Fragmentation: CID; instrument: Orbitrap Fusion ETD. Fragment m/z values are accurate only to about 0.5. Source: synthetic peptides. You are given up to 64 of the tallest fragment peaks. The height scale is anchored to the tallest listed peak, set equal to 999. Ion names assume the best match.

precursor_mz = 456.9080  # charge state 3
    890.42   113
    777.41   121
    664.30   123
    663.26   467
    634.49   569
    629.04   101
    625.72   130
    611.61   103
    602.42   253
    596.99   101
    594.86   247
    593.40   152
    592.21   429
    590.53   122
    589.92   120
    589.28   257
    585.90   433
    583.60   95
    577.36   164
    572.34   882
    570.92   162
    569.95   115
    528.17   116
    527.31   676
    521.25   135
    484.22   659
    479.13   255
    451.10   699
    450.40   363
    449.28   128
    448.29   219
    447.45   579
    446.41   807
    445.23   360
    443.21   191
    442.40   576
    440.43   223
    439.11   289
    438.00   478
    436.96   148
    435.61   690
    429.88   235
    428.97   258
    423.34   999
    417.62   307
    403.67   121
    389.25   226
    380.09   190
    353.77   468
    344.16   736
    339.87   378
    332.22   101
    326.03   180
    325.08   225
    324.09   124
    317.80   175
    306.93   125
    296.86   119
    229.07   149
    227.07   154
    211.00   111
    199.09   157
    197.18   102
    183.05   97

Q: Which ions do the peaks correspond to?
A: 479.13 y4; 592.21 y5; 663.26 y6; 332.22 y6^2; 585.90 y10^2; 634.49 y11^2; 423.34 y11^3; 199.09 b2; 353.77 b6^2; 777.41 b7; 389.25 b7^2; 890.42 b8; 602.42 b11^2; 451.10 parent-H2O^3; 593.40 y5 M+1; 664.30 y6 M+1

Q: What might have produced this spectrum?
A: TPLHWAAIKGQM[Oxidation]
ID confidence: 99%